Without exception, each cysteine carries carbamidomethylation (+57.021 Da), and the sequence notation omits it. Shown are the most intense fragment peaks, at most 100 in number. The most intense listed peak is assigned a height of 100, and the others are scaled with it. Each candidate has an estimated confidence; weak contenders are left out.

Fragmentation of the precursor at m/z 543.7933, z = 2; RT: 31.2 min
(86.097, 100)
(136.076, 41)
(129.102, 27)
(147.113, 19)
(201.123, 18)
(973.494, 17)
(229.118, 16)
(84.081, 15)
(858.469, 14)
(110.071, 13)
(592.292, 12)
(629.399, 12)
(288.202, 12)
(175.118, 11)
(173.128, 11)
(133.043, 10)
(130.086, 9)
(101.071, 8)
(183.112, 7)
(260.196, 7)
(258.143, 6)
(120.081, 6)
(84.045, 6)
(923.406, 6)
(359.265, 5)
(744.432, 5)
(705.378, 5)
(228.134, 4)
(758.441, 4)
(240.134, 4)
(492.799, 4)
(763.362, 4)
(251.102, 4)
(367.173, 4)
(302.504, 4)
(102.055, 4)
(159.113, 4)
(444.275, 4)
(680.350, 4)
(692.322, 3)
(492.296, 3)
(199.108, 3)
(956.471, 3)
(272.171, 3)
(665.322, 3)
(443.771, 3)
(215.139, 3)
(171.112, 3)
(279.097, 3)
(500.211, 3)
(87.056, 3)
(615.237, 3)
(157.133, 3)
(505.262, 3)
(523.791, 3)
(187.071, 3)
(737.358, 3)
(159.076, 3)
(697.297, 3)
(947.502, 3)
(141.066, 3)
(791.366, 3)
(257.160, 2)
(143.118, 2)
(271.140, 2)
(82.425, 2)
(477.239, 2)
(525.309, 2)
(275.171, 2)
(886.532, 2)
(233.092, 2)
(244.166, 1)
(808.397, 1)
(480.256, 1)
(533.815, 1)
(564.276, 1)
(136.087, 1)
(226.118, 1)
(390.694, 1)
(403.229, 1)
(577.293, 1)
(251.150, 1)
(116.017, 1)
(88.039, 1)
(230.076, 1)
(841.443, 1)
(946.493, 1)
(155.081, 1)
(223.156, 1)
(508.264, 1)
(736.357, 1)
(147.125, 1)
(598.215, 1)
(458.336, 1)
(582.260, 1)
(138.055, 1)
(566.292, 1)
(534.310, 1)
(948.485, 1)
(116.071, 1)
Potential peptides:
1) IDNDGNVVIK (very strong, 99%)
Mods: none; Elemental formula: C46H79N13O17; Calculated monoisotopic mass: 1085.5717 Da; Explained intensity: 47%; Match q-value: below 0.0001; Order not shown by the fragments: G5-N6
Fragment ions: 86.097 imm(L/I) | 129.102 y1-H2O | 147.113 y1 | 201.123 a2 | 973.494 y9 | 229.118 b2 | 84.081 imm(K-NH3) | 858.469 y8 | 629.399 y6 | 130.086 y1-NH3 | 260.196 y2 | 359.265 y3 | 744.432 y7 | 956.471 y9-NH3 | 87.056 imm(N) | 271.140 internal GNV | 88.039 imm(D) | 841.443 y8-NH3 | 458.336 y4
Probable co-eluting peptide: YGKDIDACLSTEQK, 3+, precursor 543.26. Ions: 275.171 y2 | 505.262 y4 | 592.292 y5 | 692.322 b6 | 705.378 y6 | 763.362 b7

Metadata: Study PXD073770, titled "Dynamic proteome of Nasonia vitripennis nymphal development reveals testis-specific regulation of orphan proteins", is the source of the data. The biological source of the sample is Nasonia vitripennis. Digestion was done with trypsin. Instrument for these spectra: Q Exactive HF.